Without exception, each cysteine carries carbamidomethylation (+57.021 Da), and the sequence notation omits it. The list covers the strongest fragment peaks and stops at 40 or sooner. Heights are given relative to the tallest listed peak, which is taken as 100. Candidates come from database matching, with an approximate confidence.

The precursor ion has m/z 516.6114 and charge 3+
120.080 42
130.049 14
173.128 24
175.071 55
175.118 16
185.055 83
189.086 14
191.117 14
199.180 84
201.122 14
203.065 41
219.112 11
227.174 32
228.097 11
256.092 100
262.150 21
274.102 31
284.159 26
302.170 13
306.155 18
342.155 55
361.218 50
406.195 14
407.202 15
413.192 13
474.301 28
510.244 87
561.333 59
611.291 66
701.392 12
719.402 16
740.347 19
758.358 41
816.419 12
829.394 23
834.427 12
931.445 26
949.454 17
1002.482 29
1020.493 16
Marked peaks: 175.118 y1 | 262.150 y2 | 361.218 y3 | 474.301 y4 | 561.333 y5 | 719.402 y7 | 834.427 y8 | 949.454 y9 | 1020.493 y10 | 227.174 b2 | 701.392 y7-H2O | 816.419 y8-H2O | 931.445 y9-H2O | 1002.482 y10-H2O | 199.180 a2 | 256.092 int. DGT-H2O | 274.102 int. DGT | 284.159 int. ITS-H2O | 302.170 int. ITS
Putative IDs:
- IITSLADDGTSLVSR (prob. 0.99)
Molecular formula: C65H114N18O25
Monoisotopic mass: 1546.8203 Da
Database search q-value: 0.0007
Measured neutral mass: 1546.812 Da
Order taken from the database: T3-L5, G9-T10

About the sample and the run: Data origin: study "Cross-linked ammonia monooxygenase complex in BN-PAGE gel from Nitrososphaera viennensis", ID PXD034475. Sample from Nitrososphaera viennensis EN76. Sample conditions: strain: EN76; material: membrane protein complex (ammonia monooxygenase band); treatment: DSSO cross-linking; medium: freshwater medium with ammonium chloride and pyruvate, continuous culture; extract: DDM membrane extract, BN-PAGE band 7. The peptides come from proteins digested with trypsin. Fragmentation was carried out by HCD, with Q Exactive HF as the instrument.